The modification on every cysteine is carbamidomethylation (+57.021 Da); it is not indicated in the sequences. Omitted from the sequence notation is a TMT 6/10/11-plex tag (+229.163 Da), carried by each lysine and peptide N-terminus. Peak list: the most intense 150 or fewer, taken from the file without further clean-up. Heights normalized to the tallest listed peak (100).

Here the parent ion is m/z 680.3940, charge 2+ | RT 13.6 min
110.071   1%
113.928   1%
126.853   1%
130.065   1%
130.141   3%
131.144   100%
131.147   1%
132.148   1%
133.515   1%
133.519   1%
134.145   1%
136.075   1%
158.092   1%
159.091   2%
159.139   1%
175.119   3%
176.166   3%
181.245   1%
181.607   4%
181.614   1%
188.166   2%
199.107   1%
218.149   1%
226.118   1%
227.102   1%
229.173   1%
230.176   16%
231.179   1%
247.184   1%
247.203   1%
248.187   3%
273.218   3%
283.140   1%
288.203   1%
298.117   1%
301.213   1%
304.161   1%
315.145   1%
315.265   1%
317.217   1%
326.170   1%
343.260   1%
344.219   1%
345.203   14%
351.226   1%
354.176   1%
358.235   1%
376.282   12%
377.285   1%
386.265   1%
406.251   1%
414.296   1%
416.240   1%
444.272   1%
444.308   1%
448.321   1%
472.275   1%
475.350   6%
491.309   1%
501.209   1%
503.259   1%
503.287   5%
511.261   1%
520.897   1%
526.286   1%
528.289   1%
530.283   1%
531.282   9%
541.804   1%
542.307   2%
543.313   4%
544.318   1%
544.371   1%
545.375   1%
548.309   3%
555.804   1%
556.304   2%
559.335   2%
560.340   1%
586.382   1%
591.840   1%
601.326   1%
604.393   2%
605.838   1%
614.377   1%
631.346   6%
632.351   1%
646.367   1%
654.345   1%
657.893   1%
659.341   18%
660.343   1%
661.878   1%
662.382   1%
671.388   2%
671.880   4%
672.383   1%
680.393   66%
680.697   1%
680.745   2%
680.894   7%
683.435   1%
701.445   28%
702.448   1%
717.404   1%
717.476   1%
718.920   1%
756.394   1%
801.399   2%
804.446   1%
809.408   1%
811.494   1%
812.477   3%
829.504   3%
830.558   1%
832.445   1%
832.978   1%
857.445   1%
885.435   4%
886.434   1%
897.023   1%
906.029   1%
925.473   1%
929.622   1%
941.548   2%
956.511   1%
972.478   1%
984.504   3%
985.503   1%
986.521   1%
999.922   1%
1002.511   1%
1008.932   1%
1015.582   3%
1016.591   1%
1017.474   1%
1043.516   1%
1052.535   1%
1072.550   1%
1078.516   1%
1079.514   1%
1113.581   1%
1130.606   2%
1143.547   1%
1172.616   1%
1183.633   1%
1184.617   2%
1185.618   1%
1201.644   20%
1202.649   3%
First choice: DWQPEVK, probability 0.99
Elemental formula: C57[13C]8H100N12[15N]2O17; Monoisotopic mass: 1358.7600 Da; Explained intensity: 71%; Bond coverage: 6 of 6; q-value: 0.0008; From protein: Protein-export protein SecB (secB, P0AG88); Taxon: Escherichia coli; Order not fixed by the main ion series: none
Peak assignments:
mz,ion
376.28,y1
475.35,y2
604.39,y3
701.45,y4
351.23,y4^2+
829.50,y5
1015.58,y6
345.20,b1
531.28,b2
659.34,b3
756.39,b4
885.44,b5
984.50,b6
586.38,y3-18
683.44,y4-18
811.49,y5-18
812.48,y5-17
406.25,y5-18^2+
503.29,a2
631.35,a3
857.45,a5
956.51,a6
671.39,parent-18^2+
671.88,parent-17^2+
680.39,parent^2+
226.12,internal QP
227.10,internal PE
315.15,internal WQ
159.09,immonium W
130.14,tag reporter
131.14,tag reporter
131.15,tag reporter
132.15,tag reporter M+1
377.29,y1 M+1
632.35,a3 M+1
660.34,b3 M+1
672.38,parent-17^2+ M+1
680.89,parent^2+ M+1
702.45,y4 M+1
886.43,b5 M+1
985.50,b6 M+1
1016.59,y6 M+1

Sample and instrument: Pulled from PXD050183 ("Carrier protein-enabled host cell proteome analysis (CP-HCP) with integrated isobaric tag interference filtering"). The sample analysed here came from Escherichia coli. DH5-alpha E. coli grown in LB, lysed, trypsin-digested, TMT-labelled and multiplexed with varying carrier proteome and BSA; analysed on Orbitrap Fusion by data-dependent MS2 or SPS-MS3 with real-time search. Sample conditions: strain: DH5-alpha; material: cell lysate digest; medium: LB broth. Enzyme used for proteolysis: trypsin. MS2 spectra: HCD, acquired on Orbitrap Fusion.